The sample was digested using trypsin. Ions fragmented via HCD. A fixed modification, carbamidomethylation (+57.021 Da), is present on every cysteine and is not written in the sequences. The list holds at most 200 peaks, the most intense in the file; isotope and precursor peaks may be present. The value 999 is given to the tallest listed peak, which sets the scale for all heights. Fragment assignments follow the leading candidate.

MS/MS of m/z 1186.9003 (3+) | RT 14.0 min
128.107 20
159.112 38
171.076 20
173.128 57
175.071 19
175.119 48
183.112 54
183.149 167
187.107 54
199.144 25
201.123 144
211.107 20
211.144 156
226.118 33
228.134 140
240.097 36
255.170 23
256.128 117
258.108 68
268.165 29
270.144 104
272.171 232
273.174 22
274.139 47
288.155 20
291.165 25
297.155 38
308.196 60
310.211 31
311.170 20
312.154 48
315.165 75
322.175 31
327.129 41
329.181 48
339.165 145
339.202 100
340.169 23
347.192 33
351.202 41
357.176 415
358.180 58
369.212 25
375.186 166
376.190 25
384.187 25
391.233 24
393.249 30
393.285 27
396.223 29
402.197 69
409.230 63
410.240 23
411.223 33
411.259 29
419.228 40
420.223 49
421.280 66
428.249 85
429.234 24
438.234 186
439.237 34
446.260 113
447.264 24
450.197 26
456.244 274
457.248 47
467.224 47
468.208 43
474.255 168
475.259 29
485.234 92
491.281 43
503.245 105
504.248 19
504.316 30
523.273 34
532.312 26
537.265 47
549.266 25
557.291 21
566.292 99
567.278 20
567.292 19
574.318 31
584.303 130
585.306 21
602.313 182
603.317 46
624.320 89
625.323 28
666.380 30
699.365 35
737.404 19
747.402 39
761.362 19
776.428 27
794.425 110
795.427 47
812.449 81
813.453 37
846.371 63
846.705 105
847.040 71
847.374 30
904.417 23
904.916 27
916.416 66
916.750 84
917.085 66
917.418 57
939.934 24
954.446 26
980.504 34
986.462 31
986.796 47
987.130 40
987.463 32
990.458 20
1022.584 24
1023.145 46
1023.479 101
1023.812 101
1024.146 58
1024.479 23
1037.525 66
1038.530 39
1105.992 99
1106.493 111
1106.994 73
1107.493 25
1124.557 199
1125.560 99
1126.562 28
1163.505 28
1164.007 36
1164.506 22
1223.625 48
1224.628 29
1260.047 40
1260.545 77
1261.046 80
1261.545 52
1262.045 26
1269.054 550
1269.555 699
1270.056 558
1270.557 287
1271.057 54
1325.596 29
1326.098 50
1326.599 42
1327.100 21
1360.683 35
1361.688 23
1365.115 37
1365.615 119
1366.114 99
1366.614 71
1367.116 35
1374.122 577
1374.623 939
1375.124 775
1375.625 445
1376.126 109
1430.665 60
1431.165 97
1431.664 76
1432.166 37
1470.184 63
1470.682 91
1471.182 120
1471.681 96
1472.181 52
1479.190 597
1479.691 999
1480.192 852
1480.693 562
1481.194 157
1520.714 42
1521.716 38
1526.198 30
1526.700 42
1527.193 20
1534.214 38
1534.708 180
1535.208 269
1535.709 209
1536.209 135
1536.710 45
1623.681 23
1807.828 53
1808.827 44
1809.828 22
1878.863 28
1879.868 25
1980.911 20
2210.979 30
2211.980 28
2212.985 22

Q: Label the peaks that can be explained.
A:
int. SV-CO	159.11
a2	173.13
int. SS	175.07
y1	175.12
b2-H2O	183.11
int. PL-CO	183.15
int. SV	187.11
b2	201.12
int. PL	211.14
int. QP	226.12
int. VQ	228.13
int. SSV-H2O	256.13
b3-H2O	270.14
y2	272.17
y2 M+1	273.17
int. SSV	274.14
b3	288.16
int. SVQ-H2O	297.16
int. PLP	308.20
int. ITN-H2O	311.17
int. SVQ	315.17
int. PND	327.13
int. ITN	329.18
int. QPL	339.20
a4	347.19
b4-H2O	357.18
b4-H2O M+1	358.18
b4	375.19
b4 M+1	376.19
int. SSVQ	402.20
y3	409.23
int. PLPL	421.28
a5	446.26
a5 M+1	447.26
b5-H2O	456.24
b5-H2O M+1	457.25
b5	474.26
b5 M+1	475.26
y4	523.27
int. PLPND	537.27
a6	574.32
b6-H2O	584.30
b6-H2O M+1	585.31
b6	602.31
b6 M+1	603.32
y5	624.32
y5 M+1	625.32
b7	699.37
y6	737.40
y7	794.43
y7 M+1	795.43
b8	812.45
b8 M+1	813.45
y16++	904.42
y16++ M+1	904.92
y17++	939.93
y8	980.50
y18++	990.46
b10	1022.58
y9	1037.53
y9 M+1	1038.53
y20++	1105.99
y20++ M+1	1106.49
y20++ M+2	1106.99
y20++ M+3	1107.49
y10	1124.56
y10 M+1	1125.56
y10 M+2	1126.56
y21++	1163.51
y21++ M+1	1164.01
y21++ M+2	1164.51
y11	1223.63
y11 M+1	1224.63
y23-H2O++	1260.05
y23-NH3++	1260.55
y23-NH3++ M+1	1261.05
y23-NH3++ M+2	1261.55
y23-NH3++ M+3	1262.05
y23++	1269.05
y23++ M+1	1269.56
y23++ M+2	1270.06
y23++ M+3	1270.56
y24++	1325.60
y24++ M+1	1326.10
y24++ M+2	1326.60
y24++ M+3	1327.10
y12	1360.68
y12 M+1	1361.69
y25-H2O++	1365.12
y25-NH3++	1365.62
y25-NH3++ M+1	1366.11
y25-NH3++ M+2	1366.61
y25-NH3++ M+3	1367.12
y25++	1374.12
y25++ M+1	1374.62
y25++ M+2	1375.12
y25++ M+3	1375.63
y26++	1430.67
y26++ M+1	1431.17
y26++ M+2	1431.66
y26++ M+3	1432.17
y27-H2O++	1470.18
y27-H2O++ M+1	1470.68
y27-H2O++ M+2	1471.18
y27-H2O++ M+3	1471.68
y27++	1479.19
y27++ M+1	1479.69
y27++ M+2	1480.19
y27++ M+3	1480.69
y13	1520.71
y13 M+1	1521.72
y28-H2O++	1534.21
y28-NH3++	1534.71
y28-NH3++ M+1	1535.21
y28-NH3++ M+2	1535.71
y28-NH3++ M+3	1536.21
y16	1807.83
y16 M+1	1808.83
y16 M+2	1809.83
y17	1878.86
y17 M+1	1879.87
y20	2210.98
y20 M+1	2211.98
y20 M+2	2212.99

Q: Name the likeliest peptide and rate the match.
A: VTSSVQPLPLPNDCATAGTECHVSGWGITNHPR - very strong

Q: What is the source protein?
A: Kallikrein-12 (KLK12, Q9UKR0), residues 120 to 152.